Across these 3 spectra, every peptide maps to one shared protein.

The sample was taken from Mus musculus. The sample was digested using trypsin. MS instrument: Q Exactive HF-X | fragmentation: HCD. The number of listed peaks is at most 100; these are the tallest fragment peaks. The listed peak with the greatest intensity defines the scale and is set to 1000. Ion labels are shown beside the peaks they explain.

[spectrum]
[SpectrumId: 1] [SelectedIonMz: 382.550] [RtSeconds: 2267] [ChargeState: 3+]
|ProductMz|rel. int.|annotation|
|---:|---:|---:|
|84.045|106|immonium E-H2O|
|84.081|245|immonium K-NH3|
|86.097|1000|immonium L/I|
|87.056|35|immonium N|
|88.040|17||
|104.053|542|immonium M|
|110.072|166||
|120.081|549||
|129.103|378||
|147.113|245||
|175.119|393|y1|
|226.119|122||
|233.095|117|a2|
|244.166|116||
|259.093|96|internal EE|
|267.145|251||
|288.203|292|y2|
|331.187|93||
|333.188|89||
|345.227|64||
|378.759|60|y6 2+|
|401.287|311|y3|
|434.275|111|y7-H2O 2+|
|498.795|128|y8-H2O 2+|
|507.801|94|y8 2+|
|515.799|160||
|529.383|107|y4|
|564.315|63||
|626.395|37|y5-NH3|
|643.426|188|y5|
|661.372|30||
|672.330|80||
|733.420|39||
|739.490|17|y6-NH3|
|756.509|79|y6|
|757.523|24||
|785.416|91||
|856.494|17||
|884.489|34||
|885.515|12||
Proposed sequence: MEEINKIIR
Est. probability: 0.99
Alternative assignments: n/a

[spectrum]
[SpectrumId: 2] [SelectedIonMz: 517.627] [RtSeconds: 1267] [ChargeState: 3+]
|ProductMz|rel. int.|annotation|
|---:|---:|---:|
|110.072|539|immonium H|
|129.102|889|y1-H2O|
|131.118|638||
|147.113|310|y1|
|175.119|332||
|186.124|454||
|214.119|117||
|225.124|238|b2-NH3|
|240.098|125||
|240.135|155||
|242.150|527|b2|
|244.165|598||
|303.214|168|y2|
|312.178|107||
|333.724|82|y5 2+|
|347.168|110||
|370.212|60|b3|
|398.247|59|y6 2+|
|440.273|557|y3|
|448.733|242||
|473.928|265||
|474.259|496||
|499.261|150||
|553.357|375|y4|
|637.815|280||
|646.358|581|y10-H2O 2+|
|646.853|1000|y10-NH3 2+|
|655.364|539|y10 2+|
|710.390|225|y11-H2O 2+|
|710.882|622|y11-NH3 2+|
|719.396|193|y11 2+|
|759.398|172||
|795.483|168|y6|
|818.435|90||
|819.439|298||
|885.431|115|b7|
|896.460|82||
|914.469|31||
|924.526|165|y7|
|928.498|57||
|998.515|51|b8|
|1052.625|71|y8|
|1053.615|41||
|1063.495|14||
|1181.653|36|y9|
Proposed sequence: LQQEKEELIHRK
Est. probability: 0.99
Alternative assignments: n/a

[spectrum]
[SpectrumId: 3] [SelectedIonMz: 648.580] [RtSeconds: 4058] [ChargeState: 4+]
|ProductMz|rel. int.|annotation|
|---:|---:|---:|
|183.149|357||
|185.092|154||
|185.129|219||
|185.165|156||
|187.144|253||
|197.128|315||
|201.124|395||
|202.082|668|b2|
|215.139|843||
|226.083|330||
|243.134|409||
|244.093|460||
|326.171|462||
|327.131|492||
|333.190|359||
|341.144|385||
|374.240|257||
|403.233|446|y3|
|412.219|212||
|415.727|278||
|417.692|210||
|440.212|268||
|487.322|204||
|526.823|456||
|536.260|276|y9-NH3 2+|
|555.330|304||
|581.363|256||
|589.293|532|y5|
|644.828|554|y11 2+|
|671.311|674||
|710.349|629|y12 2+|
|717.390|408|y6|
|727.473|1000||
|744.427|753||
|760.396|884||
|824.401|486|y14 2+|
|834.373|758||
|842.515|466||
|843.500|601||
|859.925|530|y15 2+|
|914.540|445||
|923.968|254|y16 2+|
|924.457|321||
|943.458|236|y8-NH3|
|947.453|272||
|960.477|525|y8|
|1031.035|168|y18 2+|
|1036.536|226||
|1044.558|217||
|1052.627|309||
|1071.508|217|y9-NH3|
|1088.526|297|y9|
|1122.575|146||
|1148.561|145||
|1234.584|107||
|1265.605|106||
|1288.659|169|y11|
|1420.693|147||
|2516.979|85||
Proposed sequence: NSSIETLKAEVMSLQNEKADLDR
Est. probability: 0.99
Alternative assignments: n/a

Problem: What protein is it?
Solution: DNA repair protein RAD50 (Rad50, P70388).

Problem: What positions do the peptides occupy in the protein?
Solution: NSSIETLKAEVMSLQNEKADLDR (494-516), LQQEKEELIHRK (922-933), MEEINKIIR (1140-1148).

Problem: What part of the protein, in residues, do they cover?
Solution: That is 44 of 1312 residues, so 3%.